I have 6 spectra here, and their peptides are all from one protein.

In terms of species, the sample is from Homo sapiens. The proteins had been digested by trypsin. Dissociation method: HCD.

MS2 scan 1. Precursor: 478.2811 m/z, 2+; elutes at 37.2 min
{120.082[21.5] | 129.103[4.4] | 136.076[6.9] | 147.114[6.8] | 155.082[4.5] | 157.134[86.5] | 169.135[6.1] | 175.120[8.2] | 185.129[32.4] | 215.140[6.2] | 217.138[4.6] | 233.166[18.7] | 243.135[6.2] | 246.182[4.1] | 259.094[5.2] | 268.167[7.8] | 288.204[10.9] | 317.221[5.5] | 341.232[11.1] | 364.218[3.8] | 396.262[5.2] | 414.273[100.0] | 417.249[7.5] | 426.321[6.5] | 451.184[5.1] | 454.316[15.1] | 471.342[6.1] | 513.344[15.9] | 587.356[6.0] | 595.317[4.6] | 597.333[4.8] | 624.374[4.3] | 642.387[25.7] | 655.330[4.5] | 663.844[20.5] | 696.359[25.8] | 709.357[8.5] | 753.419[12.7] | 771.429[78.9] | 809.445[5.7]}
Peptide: ALEQ[Deamidated]VPGLK
Est. probability: 99%
Fragment ions:
{120.082[21.5] ? | 129.103[4.4] y1-H2O | 136.076[6.9] ? | 147.114[6.8] y1 | 155.082[4.5] PG internal | 157.134[86.5] a2 | 169.135[6.1] ? | 175.120[8.2] ? | 185.129[32.4] b2 | 215.140[6.2] LE-CO internal | 217.138[4.6] ? | 233.166[18.7] ? | 243.135[6.2] LE internal | 246.182[4.1] ? | 259.094[5.2] EQ[Deamidated] internal | 268.167[7.8] PGL internal | 288.204[10.9] ? | 317.221[5.5] y3 | 341.232[11.1] ? | 364.218[3.8] ? | 396.262[5.2] y4-H2O | 414.273[100.0] y4 | 417.249[7.5] ? | 426.321[6.5] ? | 451.184[5.1] ? | 454.316[15.1] ? | 471.342[6.1] ? | 513.344[15.9] y5 | 587.356[6.0] ? | 595.317[4.6] ? | 597.333[4.8] ? | 624.374[4.3] ? | 642.387[25.7] y6 | 655.330[4.5] ? | 663.844[20.5] ? | 696.359[25.8] b7 | 709.357[8.5] ? | 753.419[12.7] y7-H2O | 771.429[78.9] y7 | 809.445[5.7] b8}

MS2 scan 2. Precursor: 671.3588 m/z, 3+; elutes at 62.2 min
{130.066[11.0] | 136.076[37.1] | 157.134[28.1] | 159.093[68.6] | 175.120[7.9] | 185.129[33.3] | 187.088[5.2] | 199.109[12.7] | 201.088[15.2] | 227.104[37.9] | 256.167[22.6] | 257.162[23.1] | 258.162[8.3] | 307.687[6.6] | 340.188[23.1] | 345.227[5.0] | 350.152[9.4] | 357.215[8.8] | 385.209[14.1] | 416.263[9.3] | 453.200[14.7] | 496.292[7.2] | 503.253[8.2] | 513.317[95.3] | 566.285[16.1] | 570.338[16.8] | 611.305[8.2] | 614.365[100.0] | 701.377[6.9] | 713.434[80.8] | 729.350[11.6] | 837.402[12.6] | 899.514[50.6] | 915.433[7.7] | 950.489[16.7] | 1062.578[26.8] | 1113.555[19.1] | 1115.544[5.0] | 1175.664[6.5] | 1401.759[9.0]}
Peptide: ALAEPEPEIYWVTPAGLR
Est. probability: 99%
Fragment ions:
{130.066[11.0] ? | 136.076[37.1] imm. Y | 157.134[28.1] a2 | 159.093[68.6] imm. W | 175.120[7.9] y1 | 185.129[33.3] b2 | 187.088[5.2] ? | 199.109[12.7] TP internal | 201.088[15.2] AE internal | 227.104[37.9] EP internal | 256.167[22.6] b3 | 257.162[23.1] y5^2 | 258.162[8.3] ? | 307.687[6.6] y6^2 | 340.188[23.1] PEI internal | 345.227[5.0] y3 | 350.152[9.4] YW internal | 357.215[8.8] a4 | 385.209[14.1] b4 | 416.263[9.3] y4 | 453.200[14.7] EPEP internal | 496.292[7.2] y5-NH3 | 503.253[8.2] PEIY internal | 513.317[95.3] y5 | 566.285[16.1] PEPEI internal | 570.338[16.8] ? | 611.305[8.2] b6 | 614.365[100.0] y6 | 701.377[6.9] y12^2 | 713.434[80.8] y7 | 729.350[11.6] PEPEIY internal | 837.402[12.6] b8 | 899.514[50.6] y8 | 915.433[7.7] ? | 950.489[16.7] b9 | 1062.578[26.8] y9 | 1113.555[19.1] b10 | 1115.544[5.0] ? | 1175.664[6.5] y10 | 1401.759[9.0] y12}

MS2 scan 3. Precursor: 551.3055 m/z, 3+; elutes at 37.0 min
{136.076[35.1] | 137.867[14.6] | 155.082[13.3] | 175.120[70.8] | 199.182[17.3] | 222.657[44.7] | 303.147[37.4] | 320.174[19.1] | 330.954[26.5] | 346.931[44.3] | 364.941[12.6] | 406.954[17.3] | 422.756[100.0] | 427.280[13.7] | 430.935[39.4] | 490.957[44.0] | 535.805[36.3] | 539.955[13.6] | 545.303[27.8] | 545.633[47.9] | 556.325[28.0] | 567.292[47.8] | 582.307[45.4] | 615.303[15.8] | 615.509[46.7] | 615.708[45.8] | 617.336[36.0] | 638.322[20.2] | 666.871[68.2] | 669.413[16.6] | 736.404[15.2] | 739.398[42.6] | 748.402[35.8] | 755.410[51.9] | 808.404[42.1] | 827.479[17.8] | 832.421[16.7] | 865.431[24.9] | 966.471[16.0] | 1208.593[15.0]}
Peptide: YRVYPEGTLELRR
Est. probability: 99%
Fragment ions:
{136.076[35.1] imm. Y | 137.867[14.6] ? | 155.082[13.3] ? | 175.120[70.8] y1 | 199.182[17.3] ? | 222.657[44.7] y3^2 | 303.147[37.4] b2-NH3 | 320.174[19.1] b2 | 330.954[26.5] ? | 346.931[44.3] ? | 364.941[12.6] ? | 406.954[17.3] ? | 422.756[100.0] y7^2 | 427.280[13.7] y3-NH3 | 430.935[39.4] ? | 490.957[44.0] ? | 535.805[36.3] y9^2 | 539.955[13.6] ? | 545.303[27.8] prec-H2O^3 | 545.633[47.9] prec-NH3^3 | 556.325[28.0] y4-NH3 | 567.292[47.8] ? | 582.307[45.4] b4 | 615.303[15.8] ? | 615.509[46.7] ? | 615.708[45.8] ? | 617.336[36.0] y10^2 | 638.322[20.2] ? | 666.871[68.2] y11^2 | 669.413[16.6] y5-NH3 | 736.404[15.2] y12-NH3^2 | 739.398[42.6] b12^2 | 748.402[35.8] ? | 755.410[51.9] ? | 808.404[42.1] b6 | 827.479[17.8] y7-NH3 | 832.421[16.7] ? | 865.431[24.9] b7 | 966.471[16.0] b8 | 1208.593[15.0] b10}

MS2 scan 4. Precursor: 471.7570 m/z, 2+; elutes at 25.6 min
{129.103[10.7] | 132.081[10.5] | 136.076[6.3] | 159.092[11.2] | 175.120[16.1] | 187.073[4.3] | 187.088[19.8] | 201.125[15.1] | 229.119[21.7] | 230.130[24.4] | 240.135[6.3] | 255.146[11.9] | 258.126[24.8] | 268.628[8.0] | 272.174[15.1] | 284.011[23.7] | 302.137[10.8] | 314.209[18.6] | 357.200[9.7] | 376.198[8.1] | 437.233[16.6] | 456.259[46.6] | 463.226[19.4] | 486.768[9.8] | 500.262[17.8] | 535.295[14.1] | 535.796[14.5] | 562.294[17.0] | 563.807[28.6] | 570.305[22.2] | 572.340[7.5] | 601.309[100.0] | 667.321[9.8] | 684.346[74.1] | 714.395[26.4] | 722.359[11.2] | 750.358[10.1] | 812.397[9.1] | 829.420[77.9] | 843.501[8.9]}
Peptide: LDITNNPR
Est. probability: 99%
Fragment ions:
{129.103[10.7] ? | 132.081[10.5] ? | 136.076[6.3] ? | 159.092[11.2] ? | 175.120[16.1] y1 | 187.073[4.3] ? | 187.088[19.8] ? | 201.125[15.1] a2 | 229.119[21.7] b2 | 230.130[24.4] ? | 240.135[6.3] ? | 255.146[11.9] y2-NH3 | 258.126[24.8] ? | 268.628[8.0] ? | 272.174[15.1] y2 | 284.011[23.7] ? | 302.137[10.8] ? | 314.209[18.6] a3 | 357.200[9.7] ? | 376.198[8.1] ? | 437.233[16.6] ? | 456.259[46.6] ? | 463.226[19.4] ? | 486.768[9.8] ? | 500.262[17.8] y4 | 535.295[14.1] ? | 535.796[14.5] ? | 562.294[17.0] ? | 563.807[28.6] ? | 570.305[22.2] ? | 572.340[7.5] ? | 601.309[100.0] y5 | 667.321[9.8] ? | 684.346[74.1] ? | 714.395[26.4] y6 | 722.359[11.2] ? | 750.358[10.1] ? | 812.397[9.1] y7-NH3 | 829.420[77.9] y7 | 843.501[8.9] ?}

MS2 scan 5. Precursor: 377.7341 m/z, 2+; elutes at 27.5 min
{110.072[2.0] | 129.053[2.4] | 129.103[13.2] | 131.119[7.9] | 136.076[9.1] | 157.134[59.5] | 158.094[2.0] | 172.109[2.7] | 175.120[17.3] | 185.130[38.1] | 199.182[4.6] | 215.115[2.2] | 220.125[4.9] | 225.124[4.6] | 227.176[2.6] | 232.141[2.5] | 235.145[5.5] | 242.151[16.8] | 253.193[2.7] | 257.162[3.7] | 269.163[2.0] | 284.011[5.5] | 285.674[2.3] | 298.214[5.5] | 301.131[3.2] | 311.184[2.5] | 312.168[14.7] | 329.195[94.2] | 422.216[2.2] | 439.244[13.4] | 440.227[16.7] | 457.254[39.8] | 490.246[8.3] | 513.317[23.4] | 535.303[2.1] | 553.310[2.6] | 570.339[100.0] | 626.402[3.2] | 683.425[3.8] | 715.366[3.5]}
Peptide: ALLQPGR
Est. probability: 99%
Fragment ions:
{110.072[2.0] ? | 129.053[2.4] ? | 129.103[13.2] ? | 131.119[7.9] ? | 136.076[9.1] ? | 157.134[59.5] a2 | 158.094[2.0] y1-NH3 | 172.109[2.7] ? | 175.120[17.3] y1 | 185.130[38.1] b2 | 199.182[4.6] LL-CO internal | 215.115[2.2] y2-NH3 | 220.125[4.9] ? | 225.124[4.6] ? | 227.176[2.6] LL internal | 232.141[2.5] y2 | 235.145[5.5] ? | 242.151[16.8] LQ internal | 253.193[2.7] ? | 257.162[3.7] ? | 269.163[2.0] ? | 284.011[5.5] ? | 285.674[2.3] y5^2 | 298.214[5.5] b3 | 301.131[3.2] ? | 311.184[2.5] y3-H2O | 312.168[14.7] y3-NH3 | 329.195[94.2] y3 | 422.216[2.2] ? | 439.244[13.4] y4-H2O | 440.227[16.7] y4-NH3 | 457.254[39.8] y4 | 490.246[8.3] ? | 513.317[23.4] ? | 535.303[2.1] ? | 553.310[2.6] y5-NH3 | 570.339[100.0] y5 | 626.402[3.2] ? | 683.425[3.8] y6 | 715.366[3.5] ?}

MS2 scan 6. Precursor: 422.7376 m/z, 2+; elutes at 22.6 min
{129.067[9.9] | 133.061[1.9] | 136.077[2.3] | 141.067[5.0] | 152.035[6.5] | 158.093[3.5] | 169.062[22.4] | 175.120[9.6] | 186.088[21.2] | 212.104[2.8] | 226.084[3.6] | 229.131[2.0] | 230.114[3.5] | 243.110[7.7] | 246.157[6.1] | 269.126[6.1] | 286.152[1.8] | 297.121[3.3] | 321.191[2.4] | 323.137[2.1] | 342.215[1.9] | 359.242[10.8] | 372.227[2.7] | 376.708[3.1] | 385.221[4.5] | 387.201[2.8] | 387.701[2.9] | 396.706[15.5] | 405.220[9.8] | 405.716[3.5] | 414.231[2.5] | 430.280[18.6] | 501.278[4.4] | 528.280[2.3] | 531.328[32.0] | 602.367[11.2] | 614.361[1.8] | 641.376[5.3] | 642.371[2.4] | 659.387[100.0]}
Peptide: GQGATALAR
Est. probability: 99%
Fragment ions:
{129.067[9.9] GA internal | 133.061[1.9] ? | 136.077[2.3] ? | 141.067[5.0] ? | 152.035[6.5] ? | 158.093[3.5] a2 | 169.062[22.4] b2-NH3 | 175.120[9.6] y1 | 186.088[21.2] b2 | 212.104[2.8] GAT-H2O internal | 226.084[3.6] b3-NH3 | 229.131[2.0] y2-NH3 | 230.114[3.5] GAT internal | 243.110[7.7] b3 | 246.157[6.1] y2 | 269.126[6.1] ? | 286.152[1.8] ? | 297.121[3.3] b4-NH3 | 321.191[2.4] y7-H2O^2 | 323.137[2.1] ? | 342.215[1.9] y3-NH3 | 359.242[10.8] y3 | 372.227[2.7] ? | 376.708[3.1] ? | 385.221[4.5] y8-H2O^2 | 387.201[2.8] ? | 387.701[2.9] ? | 396.706[15.5] ? | 405.220[9.8] ? | 405.716[3.5] ? | 414.231[2.5] ? | 430.280[18.6] y4 | 501.278[4.4] ? | 528.280[2.3] ? | 531.328[32.0] y5 | 602.367[11.2] y6 | 614.361[1.8] ? | 641.376[5.3] y7-H2O | 642.371[2.4] ? | 659.387[100.0] y7}

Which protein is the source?
Leucine-rich repeat neuronal protein 2 (LRRN2, O75325).

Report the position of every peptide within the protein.
ALEQVPGLK (256-264), LDITNNPR (315-322), ALAEPEPEIYWVTPAGLR (447-464), YRVYPEGTLELRR (474-486), ALLQPGR (517-523), GQGATALAR (566-574).

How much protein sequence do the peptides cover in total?
Coverage 9% (64/713 residues).